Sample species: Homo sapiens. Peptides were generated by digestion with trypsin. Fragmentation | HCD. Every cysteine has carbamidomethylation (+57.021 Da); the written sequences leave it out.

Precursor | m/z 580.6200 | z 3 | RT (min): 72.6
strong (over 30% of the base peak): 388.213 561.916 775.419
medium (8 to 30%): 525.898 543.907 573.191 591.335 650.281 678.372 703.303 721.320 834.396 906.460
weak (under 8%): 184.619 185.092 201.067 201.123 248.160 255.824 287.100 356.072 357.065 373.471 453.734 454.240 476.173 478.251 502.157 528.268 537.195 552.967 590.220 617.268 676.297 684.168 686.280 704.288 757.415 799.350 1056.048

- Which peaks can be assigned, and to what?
  y2+ at 248.16 | y4+ at 478.25 | y5+ at 591.34 | y6+ at 678.37 | y7+ at 775.42 | y7++ at 388.21 | y8+ at 906.46 | y8++ at 453.73 | b2+ at 201.12 | b6+ at 650.28 | b7+ at 721.32 | b8+ at 834.40 | y7-H2O+ at 757.42 | b7-H2O+ at 703.30 | b7-NH3+ at 704.29 | internal-PS at 185.09 | internal-GND at 287.10 | internal-PSLTE at 528.27 | y8++ iso1 at 454.24

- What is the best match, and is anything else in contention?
  ISYGNDALMPSLTETK, 0.99